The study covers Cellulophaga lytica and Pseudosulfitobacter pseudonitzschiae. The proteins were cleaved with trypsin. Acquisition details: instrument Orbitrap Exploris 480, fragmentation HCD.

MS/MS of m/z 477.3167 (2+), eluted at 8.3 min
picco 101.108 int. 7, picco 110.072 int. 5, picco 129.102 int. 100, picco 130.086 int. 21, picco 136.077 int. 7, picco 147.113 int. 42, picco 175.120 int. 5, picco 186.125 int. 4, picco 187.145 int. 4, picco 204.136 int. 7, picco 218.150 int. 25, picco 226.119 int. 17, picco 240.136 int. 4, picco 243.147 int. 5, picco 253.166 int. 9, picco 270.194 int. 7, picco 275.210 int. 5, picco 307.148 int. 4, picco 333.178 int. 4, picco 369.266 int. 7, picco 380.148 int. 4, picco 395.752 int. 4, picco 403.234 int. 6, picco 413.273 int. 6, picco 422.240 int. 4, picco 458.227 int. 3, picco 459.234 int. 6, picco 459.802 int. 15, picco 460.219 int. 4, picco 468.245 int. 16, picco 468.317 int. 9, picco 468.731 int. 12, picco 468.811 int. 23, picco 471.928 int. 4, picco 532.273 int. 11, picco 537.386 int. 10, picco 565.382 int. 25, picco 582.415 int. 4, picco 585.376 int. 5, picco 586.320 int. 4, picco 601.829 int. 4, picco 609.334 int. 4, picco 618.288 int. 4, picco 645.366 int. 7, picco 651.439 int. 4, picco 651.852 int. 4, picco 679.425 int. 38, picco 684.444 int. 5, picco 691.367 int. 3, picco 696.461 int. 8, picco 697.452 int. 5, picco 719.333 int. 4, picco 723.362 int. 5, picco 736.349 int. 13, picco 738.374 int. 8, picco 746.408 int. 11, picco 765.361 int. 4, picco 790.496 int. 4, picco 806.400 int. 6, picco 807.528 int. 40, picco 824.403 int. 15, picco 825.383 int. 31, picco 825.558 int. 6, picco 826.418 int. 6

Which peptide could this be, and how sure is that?
IRVPVNKK
How sure: 99%

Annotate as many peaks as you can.
101.108 [immonium K] | 129.102 [y1-H2O] | 130.086 [y1-NH3] | 147.113 [y1] | 253.166 [b2-NH3] | 270.194 [b2] | 275.210 [y2] | 369.266 [b3] | 395.752 [b7-NH3++] | 468.317 [parent-H2O++] | 468.811 [parent-NH3++] | 565.382 [b5] | 585.376 [y5] | 651.439 [a6] | 679.425 [b6] | 684.444 [y6] | 790.496 [b7-NH3] | 807.528 [b7]
Likely also present: KEAEKVTIEAQGK (3+), giving 204.136 [y2] | 403.234 [y4] | 458.227 [b4] | 532.273 [y5] | 586.320 [b5] | 645.366 [y6] | 746.408 [y7]